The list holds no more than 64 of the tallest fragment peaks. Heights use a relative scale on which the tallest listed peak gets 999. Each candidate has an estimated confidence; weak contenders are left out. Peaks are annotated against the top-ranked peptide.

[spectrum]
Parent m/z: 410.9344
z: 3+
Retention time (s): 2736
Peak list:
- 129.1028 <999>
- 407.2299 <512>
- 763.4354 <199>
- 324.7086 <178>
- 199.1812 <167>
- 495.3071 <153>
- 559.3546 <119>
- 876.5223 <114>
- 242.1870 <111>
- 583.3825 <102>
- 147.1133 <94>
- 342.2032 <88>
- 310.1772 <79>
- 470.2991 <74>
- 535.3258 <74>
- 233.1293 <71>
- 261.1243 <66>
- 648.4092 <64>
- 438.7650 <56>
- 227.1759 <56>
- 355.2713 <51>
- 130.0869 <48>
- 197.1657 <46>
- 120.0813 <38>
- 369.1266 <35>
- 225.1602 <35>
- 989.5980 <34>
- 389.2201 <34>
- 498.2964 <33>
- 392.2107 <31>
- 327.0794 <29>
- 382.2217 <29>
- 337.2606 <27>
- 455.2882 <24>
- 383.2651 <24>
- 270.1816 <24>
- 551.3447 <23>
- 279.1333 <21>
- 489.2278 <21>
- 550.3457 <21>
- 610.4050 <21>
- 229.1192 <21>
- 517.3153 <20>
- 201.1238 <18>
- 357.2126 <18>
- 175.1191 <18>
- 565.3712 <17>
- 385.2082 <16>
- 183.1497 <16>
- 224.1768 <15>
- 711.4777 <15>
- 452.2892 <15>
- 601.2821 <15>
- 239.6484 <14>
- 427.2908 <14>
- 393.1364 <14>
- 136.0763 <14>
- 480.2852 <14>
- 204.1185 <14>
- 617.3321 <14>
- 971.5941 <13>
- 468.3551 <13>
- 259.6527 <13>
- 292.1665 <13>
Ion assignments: 147.11 = y1 +K, 310.18 = y2 +Y, 407.23 = y3 +P, 204.12 = y3++, 535.33 = y4 +K, 648.41 = y5 +L, 324.71 = y5++, 763.44 = y6 +D, 382.22 = y6++, 876.52 = y7 +L, 438.77 = y7++, 989.60 = y8 +L, 495.31 = y8++, 559.35 = y9++ +K, 242.19 = b2 +IK, 355.27 = b3 +L, 468.36 = b4 +L, 583.38 = b5 +D, 129.10 = y1-H2O, 130.09 = y1-NH3, 292.17 = y2-H2O, 389.22 = y3-H2O, 517.32 = y4-H2O, 259.65 = y4-NH3++, 971.59 = y8-H2O, 550.35 = y9-H2O++, 224.18 = b2-H2O, 225.16 = b2-NH3, 337.26 = b3-H2O, 565.37 = b5-H2O, 199.18 = internal-LL-CO, 201.12 = internal-LD-CO, 227.18 = internal-LL, 229.12 = internal-LD, 233.13 = internal-PY-CO, 261.12 = internal-PY, 342.20 = internal-LLD, 357.21 = internal-DLK, 455.29 = internal-LLDL, 470.30 = internal-KLLD, 136.08 = immonium Y
Top candidate: IKLLDLKPYK
Estimated confidence: very high
Lower-ranked matches: -
Modified residues: none | Precursor error: +5.4 ppm | Intensity explained: 88% | Bonds covered: 9 of 9 | Protein: mRNA-capping enzyme (RNGTT, O60942) | Protein positions: 281-290 | Protein's organism: Homo sapiens | Neutral mass: 1229.781 Da

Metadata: Organism of origin: Homo sapiens. The method of fragmentation was HCD.